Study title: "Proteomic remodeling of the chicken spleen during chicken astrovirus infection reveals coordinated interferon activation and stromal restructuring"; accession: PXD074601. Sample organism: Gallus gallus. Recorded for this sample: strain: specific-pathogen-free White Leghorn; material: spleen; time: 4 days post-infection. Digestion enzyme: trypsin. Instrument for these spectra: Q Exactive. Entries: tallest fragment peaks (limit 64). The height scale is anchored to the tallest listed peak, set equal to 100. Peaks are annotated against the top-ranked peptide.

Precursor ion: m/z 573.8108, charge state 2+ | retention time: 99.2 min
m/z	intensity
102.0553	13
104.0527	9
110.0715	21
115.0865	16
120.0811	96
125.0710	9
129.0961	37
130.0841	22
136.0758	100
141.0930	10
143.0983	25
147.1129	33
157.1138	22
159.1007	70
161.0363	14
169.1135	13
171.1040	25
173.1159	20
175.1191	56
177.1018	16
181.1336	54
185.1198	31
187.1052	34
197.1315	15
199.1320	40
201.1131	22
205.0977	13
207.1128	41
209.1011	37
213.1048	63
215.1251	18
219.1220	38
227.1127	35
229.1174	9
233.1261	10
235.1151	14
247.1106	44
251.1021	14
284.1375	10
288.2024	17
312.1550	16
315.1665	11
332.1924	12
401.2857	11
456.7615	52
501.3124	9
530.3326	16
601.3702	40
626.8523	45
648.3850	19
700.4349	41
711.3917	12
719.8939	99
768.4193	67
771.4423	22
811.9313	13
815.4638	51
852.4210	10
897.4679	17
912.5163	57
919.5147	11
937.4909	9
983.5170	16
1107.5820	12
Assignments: y1 at 175.1191, y2 at 288.2024, y3 at 401.2857, y4 at 530.3326, y5 at 601.3702, y6 at 700.4349, y7 at 815.4638, y8 at 912.5163, y8^2 at 456.7615, a2 at 207.1128, internal-PDV at 312.1550, immonium E at 102.0553, immonium Y at 136.0758
Ranked matches:
1) YAPDVAELIR, probability 0.99
Precursor mass error: -0.9 ppm
Explained intensity: 28%
Cleavages seen: 8 of 9
Taxon: Gallus gallus
Order not fixed by the main ion series: Y1-A2